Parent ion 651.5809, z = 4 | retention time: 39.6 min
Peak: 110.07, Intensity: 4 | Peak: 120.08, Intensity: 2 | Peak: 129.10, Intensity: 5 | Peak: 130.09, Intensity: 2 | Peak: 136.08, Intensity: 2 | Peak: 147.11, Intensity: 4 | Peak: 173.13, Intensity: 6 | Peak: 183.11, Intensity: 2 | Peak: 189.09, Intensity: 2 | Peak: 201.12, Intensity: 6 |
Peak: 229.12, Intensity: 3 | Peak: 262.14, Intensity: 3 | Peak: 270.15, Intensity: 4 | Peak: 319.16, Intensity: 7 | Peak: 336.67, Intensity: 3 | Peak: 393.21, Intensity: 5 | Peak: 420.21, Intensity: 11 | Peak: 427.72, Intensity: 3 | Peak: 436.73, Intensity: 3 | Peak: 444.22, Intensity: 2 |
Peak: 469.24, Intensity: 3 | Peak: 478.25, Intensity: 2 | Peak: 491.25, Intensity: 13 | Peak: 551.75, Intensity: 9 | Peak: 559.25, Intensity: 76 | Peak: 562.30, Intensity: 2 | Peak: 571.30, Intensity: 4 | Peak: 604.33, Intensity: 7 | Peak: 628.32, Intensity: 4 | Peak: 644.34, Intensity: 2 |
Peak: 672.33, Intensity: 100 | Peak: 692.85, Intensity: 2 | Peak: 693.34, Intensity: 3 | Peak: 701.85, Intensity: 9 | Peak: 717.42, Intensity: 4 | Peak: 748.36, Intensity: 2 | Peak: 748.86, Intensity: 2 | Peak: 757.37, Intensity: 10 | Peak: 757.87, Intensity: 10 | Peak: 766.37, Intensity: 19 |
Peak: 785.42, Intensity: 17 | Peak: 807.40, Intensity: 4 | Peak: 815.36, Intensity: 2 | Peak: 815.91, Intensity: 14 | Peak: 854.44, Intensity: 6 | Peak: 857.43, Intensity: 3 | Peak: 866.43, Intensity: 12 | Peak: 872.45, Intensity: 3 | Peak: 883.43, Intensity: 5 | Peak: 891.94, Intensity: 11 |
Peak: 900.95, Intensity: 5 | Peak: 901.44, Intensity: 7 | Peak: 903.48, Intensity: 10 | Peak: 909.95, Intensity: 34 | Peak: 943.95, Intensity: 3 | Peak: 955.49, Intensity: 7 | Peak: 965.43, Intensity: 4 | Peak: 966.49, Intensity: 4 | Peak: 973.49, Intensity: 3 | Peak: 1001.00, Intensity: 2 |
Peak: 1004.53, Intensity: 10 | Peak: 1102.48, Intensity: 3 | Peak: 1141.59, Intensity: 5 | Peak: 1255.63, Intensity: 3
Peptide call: [Carbamyl]-VTEADIISTVEFNHTGELLATGDK
Conf.: confident
Modified residues: carbamylation on the N-terminus
Theoretical neutral mass: 2602.2762 Da
Mass error: +7.0 ppm
Bond coverage: 17 of 23
Organism: Homo sapiens
Precursor neutral mass: 2602.294 Da
Ions assigned: 110.07 -> imm. H, 120.08 -> imm. F, 129.10 -> y(1)-H2O+, 130.09 -> y(1)-NH3+, 147.11 -> y(1)+, 173.13 -> IS-CO internal, 183.11 -> IS-H2O internal, 189.09 -> ST internal, 201.12 -> IS internal, 229.12 -> DI internal, 262.14 -> y(2)+, 319.16 -> y(3)+, 420.21 -> y(4)+, 491.25 -> y(5)+, 562.30 -> y(11)-H2O++, 571.30 -> y(11)++, 604.33 -> y(6)+, 628.32 -> y(12)++, 692.85 -> y(13)-H2O++, 693.34 -> y(13)-NH3++, 701.85 -> y(13)++, 717.42 -> y(7)+, 757.37 -> y(14)-H2O++, 757.87 -> y(14)-NH3++, 766.37 -> y(14)++, 807.40 -> y(15)-NH3++, 815.91 -> y(15)++, 857.43 -> y(16)-H2O++, 866.43 -> y(16)++, 872.45 -> b(8)+, 900.95 -> y(17)-H2O++, 901.44 -> y(17)-NH3++, 903.48 -> y(9)+, 909.95 -> y(17)++, 943.95 -> b(17)++, 955.49 -> b(9)-H2O+, 966.49 -> y(18)++, 973.49 -> b(9)+, 1004.53 -> y(10)+, 1141.59 -> y(11)+, 1255.63 -> y(12)+

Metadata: This one is from Homo sapiens. The method of fragmentation was HCD.